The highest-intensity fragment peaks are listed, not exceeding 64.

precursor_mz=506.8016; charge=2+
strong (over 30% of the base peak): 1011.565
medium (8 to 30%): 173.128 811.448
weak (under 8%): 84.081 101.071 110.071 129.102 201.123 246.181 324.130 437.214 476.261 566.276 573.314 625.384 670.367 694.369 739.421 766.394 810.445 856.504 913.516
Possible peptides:
#1 GVYRPPPKV [probable]
Mods: none
Calculated mass: 1011.5866 Da
Mass error: +2.1 ppm
Explained intensity: 10%
Cleavages seen: 5 of 8
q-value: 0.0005
From protein: rRNA 2'-O-methyltransferase fibrillarin (FBL, P22087)
Organism: Homo sapiens
Peak assignments:
129.102	a2
573.314	b5
476.261	b4
670.367	b6
84.081	K-NH3 immonium
246.181	y2
856.504	y7

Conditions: Organism: Homo sapiens. Recorded for this sample: run type: fraction series; strain: SK-N-MC expressing HLA-A*02:01; material: cells; health: Ewing sarcoma; treatment: untreated; extract: HLA class I peptides (bb7.2 immunoprecipitation); fraction: 2. There was no protease digestion in this experiment. Recorded on Orbitrap Fusion.